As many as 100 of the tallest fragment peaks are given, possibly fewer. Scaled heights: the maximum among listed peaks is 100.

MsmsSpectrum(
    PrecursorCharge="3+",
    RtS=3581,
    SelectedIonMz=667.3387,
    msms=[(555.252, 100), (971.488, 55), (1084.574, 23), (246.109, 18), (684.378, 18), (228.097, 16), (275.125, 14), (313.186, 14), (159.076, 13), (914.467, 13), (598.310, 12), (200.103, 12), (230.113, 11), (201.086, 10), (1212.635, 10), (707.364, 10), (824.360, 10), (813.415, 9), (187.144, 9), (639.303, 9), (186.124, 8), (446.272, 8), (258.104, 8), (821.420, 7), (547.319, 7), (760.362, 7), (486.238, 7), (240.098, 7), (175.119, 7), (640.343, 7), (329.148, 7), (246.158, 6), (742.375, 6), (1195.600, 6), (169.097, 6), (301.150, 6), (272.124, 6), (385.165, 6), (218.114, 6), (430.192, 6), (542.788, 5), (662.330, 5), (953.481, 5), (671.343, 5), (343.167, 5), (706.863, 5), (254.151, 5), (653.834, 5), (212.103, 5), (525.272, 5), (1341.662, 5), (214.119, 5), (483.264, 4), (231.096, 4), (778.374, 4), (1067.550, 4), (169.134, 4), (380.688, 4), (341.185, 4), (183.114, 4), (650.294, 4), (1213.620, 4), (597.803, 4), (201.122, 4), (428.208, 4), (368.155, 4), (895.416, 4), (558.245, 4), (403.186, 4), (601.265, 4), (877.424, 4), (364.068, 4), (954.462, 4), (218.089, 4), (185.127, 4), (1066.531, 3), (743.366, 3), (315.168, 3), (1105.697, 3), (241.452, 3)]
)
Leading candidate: SGTLSAAAEQLGTEHTTVAR (secure, 99%)
Mods: none
Precursor mass error: -1.4 ppm
Share of listed intensity explained: 51%
Bonds covered: 15 of 19
Protein match: Transcriptional regulatory protein, LysR family (Rmet_1605, Q1LMY8)
Position in protein: 23-42
Precursor neutral mass: 1998.994 Da
Stretches of unproven order: S1-T3, S5-A6, T17-V18
Peak assignments: 175.119 -> y1 | 246.158 -> y2 | 446.272 -> y4 | 547.319 -> y5 | 684.378 -> y6 | 813.415 -> y7 | 914.467 -> y8 | 971.488 -> y9 | 1084.574 -> y10 | 542.788 -> y10²⁺ | 1212.635 -> y11 | 1341.662 -> y12 | 671.343 -> y12²⁺ | 706.863 -> y13²⁺ | 742.375 -> y14²⁺ | 821.420 -> y16²⁺ | 246.109 -> b3 | 953.481 -> y9-H2O | 954.462 -> y9-NH3 | 1067.550 -> y10-NH3 | 1195.600 -> y11-NH3 | 598.310 -> y11-NH3²⁺ | 662.330 -> y12-H2O²⁺ | 228.097 -> b3-H2O | 341.185 -> b4-H2O | 428.208 -> b5-H2O | 218.114 -> a3 | 159.076 -> int(GT) | 183.114 -> int(LS-H2O) | 201.086 -> int(AE) | 201.122 -> int(LS) | 212.103 -> int(SAA-H2O) | 214.119 -> int(AAA) | 230.113 -> int(SAA) | 231.096 -> int(TE) | 272.124 -> int(AAE) | 301.150 -> int(SAAA) | 329.148 -> int(AEQ) | 368.155 -> int(TEH)

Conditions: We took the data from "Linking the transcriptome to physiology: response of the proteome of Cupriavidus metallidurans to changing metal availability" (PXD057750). Biological source: Cupriavidus metallidurans CH34. Digestion: trypsin. MS instrument: Orbitrap Exploris 480 | fragmentation: HCD.